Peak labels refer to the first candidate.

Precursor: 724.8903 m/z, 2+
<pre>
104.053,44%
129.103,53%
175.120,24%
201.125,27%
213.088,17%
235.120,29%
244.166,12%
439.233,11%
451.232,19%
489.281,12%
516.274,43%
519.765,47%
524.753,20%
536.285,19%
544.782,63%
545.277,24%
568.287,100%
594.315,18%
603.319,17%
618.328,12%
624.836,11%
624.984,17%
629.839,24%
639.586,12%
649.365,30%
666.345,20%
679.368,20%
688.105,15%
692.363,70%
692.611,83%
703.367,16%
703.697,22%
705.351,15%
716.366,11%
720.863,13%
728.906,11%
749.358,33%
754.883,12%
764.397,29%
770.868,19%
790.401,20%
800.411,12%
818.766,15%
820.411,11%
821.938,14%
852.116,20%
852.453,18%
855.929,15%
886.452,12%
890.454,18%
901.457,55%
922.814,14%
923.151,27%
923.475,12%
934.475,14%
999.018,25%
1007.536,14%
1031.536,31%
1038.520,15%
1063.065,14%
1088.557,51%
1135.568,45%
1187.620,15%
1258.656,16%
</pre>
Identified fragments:
ion	m/z
y1 +R	175.120
y3 +TY	439.233
y4 +P	536.285
y5 +L	649.365
y6 +D	764.397
y7 +H	901.457
y7^2	451.232
y8 +H	1038.520
y8^2	519.765
y9 +P	1135.568
y9^2	568.287
y10^2 +L	624.836
b2 +SL	201.125
b7	800.411
parent-17^2	716.366
Call: SLLPHHDLPTYR
How sure: very high, 99%
Formula: C66H101N19O18
Theoretical neutral mass: 1447.7572 Da
Precursor mass error: +6.1 ppm
Cleavages seen: 9 of 11
Protein match: CRISPR-associated protein Cmr1 (DEACI_0434, A0A8S0Y046)
Position in protein: 86-97

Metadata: Sample from Acididesulfobacillus acetoxydans. The sample: strain: DSM 29876; material: cells; medium: anoxic basal medium with glycerol and yeast extract; time: mid-exponential phase; treatment: sulfate as electron acceptor (20 mM sulfate). Proteins were subjected to digestion with trypsin. Instrument: Orbitrap Exploris 480, HCD.